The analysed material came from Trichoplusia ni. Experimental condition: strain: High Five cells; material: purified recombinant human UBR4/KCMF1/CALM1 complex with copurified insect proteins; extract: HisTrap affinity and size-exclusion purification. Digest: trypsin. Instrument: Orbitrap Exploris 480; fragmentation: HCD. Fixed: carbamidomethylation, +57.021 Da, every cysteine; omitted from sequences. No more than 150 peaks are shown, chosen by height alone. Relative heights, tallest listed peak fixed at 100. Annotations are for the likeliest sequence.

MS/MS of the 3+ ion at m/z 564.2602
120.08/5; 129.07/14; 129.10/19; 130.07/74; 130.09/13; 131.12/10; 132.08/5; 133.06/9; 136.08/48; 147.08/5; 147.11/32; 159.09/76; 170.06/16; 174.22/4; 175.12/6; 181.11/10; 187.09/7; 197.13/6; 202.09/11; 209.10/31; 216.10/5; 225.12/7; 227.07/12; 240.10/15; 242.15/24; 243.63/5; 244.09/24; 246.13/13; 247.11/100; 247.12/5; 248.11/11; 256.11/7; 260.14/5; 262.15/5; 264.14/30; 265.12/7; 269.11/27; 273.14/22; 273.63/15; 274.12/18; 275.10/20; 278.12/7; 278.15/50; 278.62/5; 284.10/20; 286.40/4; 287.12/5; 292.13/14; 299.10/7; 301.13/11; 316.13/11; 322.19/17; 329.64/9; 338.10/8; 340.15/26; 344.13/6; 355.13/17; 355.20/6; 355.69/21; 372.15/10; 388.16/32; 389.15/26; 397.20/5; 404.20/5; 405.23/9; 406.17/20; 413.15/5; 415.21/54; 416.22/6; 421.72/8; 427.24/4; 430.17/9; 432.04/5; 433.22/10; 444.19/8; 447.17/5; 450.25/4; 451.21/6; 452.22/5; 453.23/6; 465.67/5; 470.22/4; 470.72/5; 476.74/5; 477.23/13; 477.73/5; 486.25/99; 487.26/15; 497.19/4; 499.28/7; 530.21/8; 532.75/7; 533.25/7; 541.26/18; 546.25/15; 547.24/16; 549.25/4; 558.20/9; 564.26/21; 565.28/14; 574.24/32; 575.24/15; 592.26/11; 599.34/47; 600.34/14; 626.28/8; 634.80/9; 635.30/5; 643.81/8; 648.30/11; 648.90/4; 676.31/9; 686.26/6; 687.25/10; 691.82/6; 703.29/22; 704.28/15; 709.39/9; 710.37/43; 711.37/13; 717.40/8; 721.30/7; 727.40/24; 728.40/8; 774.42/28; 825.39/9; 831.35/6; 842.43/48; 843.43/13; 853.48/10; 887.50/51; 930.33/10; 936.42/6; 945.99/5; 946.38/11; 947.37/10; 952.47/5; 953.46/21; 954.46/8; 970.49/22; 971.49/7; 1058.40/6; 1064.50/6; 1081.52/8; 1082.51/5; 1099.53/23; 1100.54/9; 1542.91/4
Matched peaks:
y1	147.11
y2	278.15
y3	415.21
y4	486.25
y4 2+	243.63
y5	599.34
y6	727.40
y7	842.43
y7 2+	421.72
y8	970.49
y9	1099.53
b2	292.13
b3	406.17
b4	592.26
b5	721.30
y1-H2O	129.10
y1-NH3	130.09
y2-H2O	260.14
y3-H2O	397.20
y6-NH3	710.37
y6-NH3 2+	355.69
y7-NH3	825.39
y8-H2O	952.47
y8-NH3	953.46
y8-H2O 2+	476.74
y8-NH3 2+	477.23
y9-H2O	1081.52
y9-H2O 2+	541.26
y10-NH3 2+	634.80
y11-NH3 2+	691.82
b2-H2O	274.12
b2-NH3	275.10
b3-H2O	388.16
b3-NH3	389.15
b4-H2O	574.24
b5-H2O	703.29
b6-H2O	831.35
b7-H2O	946.38
b7-NH3	947.37
a2	264.14
precursor 3+	564.26
internal-AH-CO	181.11
internal-AH	209.10
internal-QI	242.15
internal-QD	244.09
internal-HM	269.11
internal-NW-CO	273.14
internal-YN	278.12
internal-NW	301.13
internal-WE	316.13
internal-IAH	322.19
internal-AHM	340.15
internal-QDQ	372.15
internal-NWE	430.17
internal-WEQ	444.19
internal-QIAH	450.25
internal-IAHM	453.23
Y immonium	136.08
W immonium	159.09
y3 M+1	416.22
y8-NH3 2+ M+1	477.73
y4 M+1	487.26
y5 M+1	600.34
y10-NH3 2+ M+1	635.30
y6-NH3 M+1	711.37
y6 M+1	728.40
y7 M+1	843.43
y8-NH3 M+1	954.46
y8 M+1	971.49
y9-H2O M+1	1082.51
Candidates, best first:
* QYNWEQDQIAHMK - 99%
Formula: C74H107N21O23S
Theoretical neutral mass: 1689.7569 Da
Cleavages seen: 11 of 12
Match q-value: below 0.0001
Residues the ladder does not order: Q1-Y2